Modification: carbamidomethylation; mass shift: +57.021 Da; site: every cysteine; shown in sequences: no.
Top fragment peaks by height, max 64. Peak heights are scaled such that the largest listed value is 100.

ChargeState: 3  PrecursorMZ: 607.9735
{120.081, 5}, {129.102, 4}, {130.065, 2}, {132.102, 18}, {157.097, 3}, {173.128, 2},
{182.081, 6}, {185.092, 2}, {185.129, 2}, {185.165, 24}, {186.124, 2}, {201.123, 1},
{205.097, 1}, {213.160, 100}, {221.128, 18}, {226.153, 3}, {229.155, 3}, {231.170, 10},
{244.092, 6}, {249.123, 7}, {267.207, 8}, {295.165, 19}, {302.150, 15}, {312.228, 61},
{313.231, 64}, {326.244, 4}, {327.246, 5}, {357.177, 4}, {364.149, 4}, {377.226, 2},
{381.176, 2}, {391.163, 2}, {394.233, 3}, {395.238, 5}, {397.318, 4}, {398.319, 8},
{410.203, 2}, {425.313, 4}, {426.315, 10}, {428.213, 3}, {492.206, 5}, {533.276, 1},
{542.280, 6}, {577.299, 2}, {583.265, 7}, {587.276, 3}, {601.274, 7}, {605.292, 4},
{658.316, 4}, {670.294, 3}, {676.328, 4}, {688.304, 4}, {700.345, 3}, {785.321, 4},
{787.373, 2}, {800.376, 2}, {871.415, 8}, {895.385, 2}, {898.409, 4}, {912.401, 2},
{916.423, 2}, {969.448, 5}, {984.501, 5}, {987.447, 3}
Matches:
#1 TFDQLALDSPKGCGTVL (90%)
Elemental formula: C79H128N20O27S | Monoisotopic mass: 1820.8979 Da | Explained intensity: 34% | Bonds covered: 7 of 16 | Protein match: Large ribosomal subunit protein eL18 (RPL18, Q07020) | Location: 122-138 | Observed mass: 1820.899 Da | Order not shown by the fragments: T1-F2, L7-T15
Labelled peaks: 213.160 [y2-H2O] | 132.102 [y1] | 221.128 [a2] | 231.170 [y2] | 249.123 [b2] | 492.206 [b4] | 120.081 [immonium F] | 364.149 [b3] | 605.292 [b5] | 676.328 [b6] | 658.316 [b6-H2O] | 587.276 [b5-H2O] | 577.299 [a5] | 787.373 [b15-H2O++]

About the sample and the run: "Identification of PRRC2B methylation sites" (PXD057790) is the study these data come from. The sample was prepared from Homo sapiens. The sample: strain: HEK 293T; extract: chymotrypsin digest. The proteins were cleaved with chymotrypsin. Instrument = Q Exactive; fragmentation = HCD.